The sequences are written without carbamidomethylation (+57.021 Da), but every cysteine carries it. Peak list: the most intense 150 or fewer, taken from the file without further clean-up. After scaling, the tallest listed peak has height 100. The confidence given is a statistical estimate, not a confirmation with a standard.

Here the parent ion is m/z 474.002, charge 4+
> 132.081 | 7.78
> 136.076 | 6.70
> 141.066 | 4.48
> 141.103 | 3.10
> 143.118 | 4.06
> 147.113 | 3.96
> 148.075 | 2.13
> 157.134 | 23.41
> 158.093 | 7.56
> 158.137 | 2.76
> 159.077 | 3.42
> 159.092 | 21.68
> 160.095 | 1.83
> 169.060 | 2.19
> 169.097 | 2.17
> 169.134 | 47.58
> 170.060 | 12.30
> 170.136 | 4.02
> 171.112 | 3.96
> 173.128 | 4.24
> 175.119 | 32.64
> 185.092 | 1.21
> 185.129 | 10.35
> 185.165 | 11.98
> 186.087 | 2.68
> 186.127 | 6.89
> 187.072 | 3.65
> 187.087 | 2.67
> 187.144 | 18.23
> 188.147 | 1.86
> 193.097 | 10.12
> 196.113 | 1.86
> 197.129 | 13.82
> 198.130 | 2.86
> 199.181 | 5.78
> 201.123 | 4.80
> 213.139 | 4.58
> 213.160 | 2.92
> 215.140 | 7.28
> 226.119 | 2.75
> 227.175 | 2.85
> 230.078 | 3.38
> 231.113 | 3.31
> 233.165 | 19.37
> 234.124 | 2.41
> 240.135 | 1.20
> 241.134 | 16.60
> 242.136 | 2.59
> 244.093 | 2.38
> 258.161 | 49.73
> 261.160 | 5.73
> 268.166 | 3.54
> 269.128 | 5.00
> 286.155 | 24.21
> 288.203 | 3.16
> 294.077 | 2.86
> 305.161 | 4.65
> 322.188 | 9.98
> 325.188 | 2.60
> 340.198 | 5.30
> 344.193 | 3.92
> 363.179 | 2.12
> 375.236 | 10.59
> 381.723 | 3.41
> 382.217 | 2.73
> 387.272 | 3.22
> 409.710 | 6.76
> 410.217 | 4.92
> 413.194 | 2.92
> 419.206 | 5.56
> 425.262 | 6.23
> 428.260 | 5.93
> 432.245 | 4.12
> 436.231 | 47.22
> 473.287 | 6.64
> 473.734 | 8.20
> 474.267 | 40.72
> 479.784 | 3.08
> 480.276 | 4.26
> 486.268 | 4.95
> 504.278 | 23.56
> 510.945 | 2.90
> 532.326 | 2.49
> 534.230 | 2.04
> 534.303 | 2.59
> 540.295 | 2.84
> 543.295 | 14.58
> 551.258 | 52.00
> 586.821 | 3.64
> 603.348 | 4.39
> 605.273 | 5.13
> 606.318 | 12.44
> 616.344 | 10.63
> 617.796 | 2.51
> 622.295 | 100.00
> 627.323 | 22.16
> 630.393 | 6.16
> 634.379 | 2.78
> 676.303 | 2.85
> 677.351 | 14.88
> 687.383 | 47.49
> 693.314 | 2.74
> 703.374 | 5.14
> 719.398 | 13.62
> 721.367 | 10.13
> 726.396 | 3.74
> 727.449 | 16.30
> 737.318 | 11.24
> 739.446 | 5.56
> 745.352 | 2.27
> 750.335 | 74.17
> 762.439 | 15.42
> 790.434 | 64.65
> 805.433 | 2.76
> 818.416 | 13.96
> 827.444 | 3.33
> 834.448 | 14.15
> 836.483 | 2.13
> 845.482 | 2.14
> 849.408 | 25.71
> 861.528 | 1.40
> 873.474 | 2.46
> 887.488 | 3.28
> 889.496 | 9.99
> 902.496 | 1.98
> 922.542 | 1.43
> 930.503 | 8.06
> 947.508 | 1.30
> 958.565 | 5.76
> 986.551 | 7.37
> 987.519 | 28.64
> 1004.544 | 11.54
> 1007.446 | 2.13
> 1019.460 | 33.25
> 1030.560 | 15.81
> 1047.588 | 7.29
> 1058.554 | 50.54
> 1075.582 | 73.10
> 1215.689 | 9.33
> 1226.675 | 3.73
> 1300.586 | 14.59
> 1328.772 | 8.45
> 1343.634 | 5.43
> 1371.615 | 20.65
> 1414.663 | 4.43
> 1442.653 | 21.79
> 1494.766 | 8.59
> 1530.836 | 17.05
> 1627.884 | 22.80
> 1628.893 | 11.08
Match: WVLASRPHGAPVADNFR (99%)
Molecular formula: C86H129N27O22 | Calculated monoisotopic mass: 1891.9805 Da | Cleavages seen: 10 of 16 | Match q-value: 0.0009 | Residues whose order the peaks leave open: W1-V2, A4-G9
Fragment annotation: 622.295 [y5], 1075.582 [b10], 551.258 [y4], 1058.554 [b10-NH3], 258.161 [a2], 436.231 [y3], 175.119 [y1], 987.519 [b9-NH3], 286.155 [b2], 159.092 [immonium W], 818.416 [y7], 1004.544 [b9], 721.367 [y6], 322.188 [y2], 1494.766 [y14], 930.503 [b8-NH3], 158.093 [y1-NH3], 1047.588 [a10], 409.710 [y7²⁺], 428.260 [internal LASR], 419.206 [y3-NH3], 605.273 [y5-NH3], 410.217 [y7²⁺ iso1], 305.161 [y2-NH3], 586.821 [b11²⁺], 268.166 [internal APV], 226.119 [internal GAP], 325.188 [internal GAPV], 363.179 [internal PHGA], 534.230 [y4-NH3], 160.095 [immonium W iso1]

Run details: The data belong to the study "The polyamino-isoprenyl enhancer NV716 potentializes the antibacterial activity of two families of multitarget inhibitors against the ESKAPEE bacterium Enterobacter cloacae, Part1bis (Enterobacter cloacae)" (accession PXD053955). The material is from Enterobacter cloacae. The sample: strain: ATCC 23355; material: cell lysate; extract: streptavidin enrichment of click-labelled proteins. Digestion of the proteins employed trypsin. Instrument: Q Exactive Plus. Peaks come from MaxQuant's processed lists, in which most multiply charged fragments are given as 1+.